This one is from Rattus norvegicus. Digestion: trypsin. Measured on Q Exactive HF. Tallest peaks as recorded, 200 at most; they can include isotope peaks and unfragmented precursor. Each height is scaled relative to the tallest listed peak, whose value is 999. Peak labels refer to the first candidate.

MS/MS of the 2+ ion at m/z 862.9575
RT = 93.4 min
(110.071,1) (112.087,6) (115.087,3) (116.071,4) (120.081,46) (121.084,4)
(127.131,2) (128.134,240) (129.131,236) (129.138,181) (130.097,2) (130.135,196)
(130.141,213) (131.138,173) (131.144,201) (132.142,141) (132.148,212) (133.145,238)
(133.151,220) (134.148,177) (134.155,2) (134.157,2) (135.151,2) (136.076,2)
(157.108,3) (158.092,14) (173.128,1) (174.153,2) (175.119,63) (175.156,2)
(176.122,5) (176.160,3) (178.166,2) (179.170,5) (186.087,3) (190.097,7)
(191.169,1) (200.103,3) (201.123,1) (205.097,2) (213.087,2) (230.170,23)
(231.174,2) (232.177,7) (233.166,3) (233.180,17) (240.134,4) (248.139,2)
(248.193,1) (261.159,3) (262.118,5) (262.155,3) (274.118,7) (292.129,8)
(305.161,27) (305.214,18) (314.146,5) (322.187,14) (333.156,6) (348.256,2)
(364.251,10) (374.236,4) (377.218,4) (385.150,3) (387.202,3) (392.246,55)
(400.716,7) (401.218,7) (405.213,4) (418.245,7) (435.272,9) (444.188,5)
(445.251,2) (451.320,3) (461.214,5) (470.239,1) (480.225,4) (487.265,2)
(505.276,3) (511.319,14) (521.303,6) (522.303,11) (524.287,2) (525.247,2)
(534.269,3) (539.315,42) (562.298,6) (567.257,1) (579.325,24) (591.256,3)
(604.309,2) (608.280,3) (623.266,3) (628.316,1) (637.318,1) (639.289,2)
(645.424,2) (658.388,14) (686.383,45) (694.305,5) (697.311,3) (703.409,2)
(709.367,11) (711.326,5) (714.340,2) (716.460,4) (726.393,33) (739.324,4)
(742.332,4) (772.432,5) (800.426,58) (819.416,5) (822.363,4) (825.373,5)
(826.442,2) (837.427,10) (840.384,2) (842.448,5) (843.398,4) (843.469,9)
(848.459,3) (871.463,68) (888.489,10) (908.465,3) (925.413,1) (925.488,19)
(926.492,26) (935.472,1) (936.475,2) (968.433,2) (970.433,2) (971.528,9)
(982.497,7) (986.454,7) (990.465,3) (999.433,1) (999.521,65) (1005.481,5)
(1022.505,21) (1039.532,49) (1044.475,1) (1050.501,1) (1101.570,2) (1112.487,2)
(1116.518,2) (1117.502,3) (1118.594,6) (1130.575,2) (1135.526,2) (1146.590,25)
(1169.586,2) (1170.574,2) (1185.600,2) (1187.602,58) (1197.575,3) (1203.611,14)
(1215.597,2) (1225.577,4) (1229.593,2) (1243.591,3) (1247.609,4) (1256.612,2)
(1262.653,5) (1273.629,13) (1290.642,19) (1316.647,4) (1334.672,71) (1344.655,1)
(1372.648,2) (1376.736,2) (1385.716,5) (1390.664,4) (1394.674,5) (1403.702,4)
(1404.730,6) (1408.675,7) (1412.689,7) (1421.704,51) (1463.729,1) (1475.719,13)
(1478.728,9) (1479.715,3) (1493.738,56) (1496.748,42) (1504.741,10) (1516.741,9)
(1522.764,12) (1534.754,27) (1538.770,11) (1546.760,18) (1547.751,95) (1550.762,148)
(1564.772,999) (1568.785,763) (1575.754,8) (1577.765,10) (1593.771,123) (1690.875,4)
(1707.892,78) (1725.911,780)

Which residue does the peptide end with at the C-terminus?
The residue is arginine (R).

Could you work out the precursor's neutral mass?
Evaluating 2 × (m/z − 1.00728) gives 1723.900 Da.

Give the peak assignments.
175.12 is y1 +R | 322.19 is y2 +F | 435.27 is y3 +L | 522.30 is y4 +S | 579.33 is y5 +G | 726.39 is y6 +F | 925.49 is y8 +AQ | 1039.53 is y9 +N | 392.25 is b1 +[TMTpro]-S | 539.32 is b2 +F | 686.38 is b3 +F | 800.43 is b4 +N | 871.46 is b5 +A | 999.52 is b6 +Q | 1146.59 is b7 +F | 1203.61 is b8 +G | 1290.64 is b9 +S | 157.11 is y1-H2O | 158.09 is y1-NH3 | 305.16 is y2-NH3 | 418.25 is y3-NH3 | 505.28 is y4-NH3 | 562.30 is y5-NH3 | 709.37 is y6-NH3 | 837.43 is y7-NH3 | 908.47 is y8-NH3 | 1022.51 is y9-NH3 | 1316.65 is y11-NH3 | 521.30 is b2-H2O | 982.50 is b6-NH3 | 1185.60 is b8-H2O | 1385.72 is b10-H2O | 364.25 is a1 | 511.32 is a2 | 658.39 is a3 | 772.43 is a4 | 843.47 is a5 | 971.53 is a6 | 1118.59 is a7 | 1262.65 is a9 | 112.09 is imm. R-NH3 | 120.08 is imm. F | 305.21 is whole tag | 127.13 is reporter ion | 128.13 is reporter ion | 129.13 is reporter ion | 129.14 is reporter ion | 130.14 is reporter ion | 130.14 is reporter ion | 131.14 is reporter ion | 131.14 is reporter ion | 132.14 is reporter ion | 132.15 is reporter ion | 133.15 is reporter ion | 133.15 is reporter ion | 134.15 is reporter ion | 134.16 is reporter ion | 134.16 is reporter ion | 135.15 is reporter ion | 121.08 is imm. F iso1 | 176.12 is y1 iso1

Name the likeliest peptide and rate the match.
[TMTpro]-SFFNAQFGSLFR, 0.99

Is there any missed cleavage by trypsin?
It has none.